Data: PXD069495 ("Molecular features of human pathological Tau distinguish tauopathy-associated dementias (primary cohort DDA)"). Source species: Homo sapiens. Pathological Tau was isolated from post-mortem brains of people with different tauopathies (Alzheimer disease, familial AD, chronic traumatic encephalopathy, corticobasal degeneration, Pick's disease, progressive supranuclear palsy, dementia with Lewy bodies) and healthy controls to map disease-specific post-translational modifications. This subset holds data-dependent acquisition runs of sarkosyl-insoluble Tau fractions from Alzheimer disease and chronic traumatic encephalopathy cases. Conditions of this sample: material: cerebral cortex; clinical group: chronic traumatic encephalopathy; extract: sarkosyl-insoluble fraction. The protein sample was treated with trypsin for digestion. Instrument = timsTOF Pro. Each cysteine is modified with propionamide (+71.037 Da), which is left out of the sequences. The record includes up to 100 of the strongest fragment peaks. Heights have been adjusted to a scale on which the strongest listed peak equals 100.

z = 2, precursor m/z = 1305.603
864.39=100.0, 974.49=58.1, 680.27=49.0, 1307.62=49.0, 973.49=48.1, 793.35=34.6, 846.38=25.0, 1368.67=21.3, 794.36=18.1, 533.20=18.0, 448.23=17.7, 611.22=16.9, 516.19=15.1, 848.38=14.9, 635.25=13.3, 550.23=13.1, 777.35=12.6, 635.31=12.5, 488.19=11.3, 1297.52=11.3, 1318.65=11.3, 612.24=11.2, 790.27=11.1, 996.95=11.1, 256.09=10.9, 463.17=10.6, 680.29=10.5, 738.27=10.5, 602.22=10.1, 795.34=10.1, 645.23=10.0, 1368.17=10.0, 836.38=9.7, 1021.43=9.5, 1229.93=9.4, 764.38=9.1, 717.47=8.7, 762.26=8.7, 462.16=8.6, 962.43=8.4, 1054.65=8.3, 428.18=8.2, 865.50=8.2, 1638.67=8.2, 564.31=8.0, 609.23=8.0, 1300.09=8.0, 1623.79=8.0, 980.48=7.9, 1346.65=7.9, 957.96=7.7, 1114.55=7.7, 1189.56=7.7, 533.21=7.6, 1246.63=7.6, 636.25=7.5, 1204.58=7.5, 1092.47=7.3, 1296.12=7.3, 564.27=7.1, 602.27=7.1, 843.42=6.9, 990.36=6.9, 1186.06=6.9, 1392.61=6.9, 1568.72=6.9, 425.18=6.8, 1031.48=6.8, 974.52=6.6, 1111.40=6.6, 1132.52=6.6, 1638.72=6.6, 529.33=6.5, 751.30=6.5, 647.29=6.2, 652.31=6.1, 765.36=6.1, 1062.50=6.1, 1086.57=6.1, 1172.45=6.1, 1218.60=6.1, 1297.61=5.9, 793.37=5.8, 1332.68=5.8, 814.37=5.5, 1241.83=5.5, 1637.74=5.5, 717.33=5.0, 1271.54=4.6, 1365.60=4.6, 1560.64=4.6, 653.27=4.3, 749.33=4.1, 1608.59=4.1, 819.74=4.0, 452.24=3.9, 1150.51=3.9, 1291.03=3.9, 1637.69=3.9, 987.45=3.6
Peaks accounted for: y3 = 448.23, y7 = 973.49, y8 = 1086.57, y10 = 1346.65, y19(2+) = 1189.56, b4 = 462.16, b5 = 533.21, b6 = 680.27, b7 = 793.35, b8 = 864.39, b12 = 1392.61, b8-18 = 846.38, y7 13C = 974.49
ID: CGETAFIAPQCEMIPIEWVCR with an M+1 precursor
Certainty: tentative, 50%
Next best: CGETAFIAPQ[+0.9840]CEMIPIEWVCR (speculative, 35%)
Organism: Homo sapiens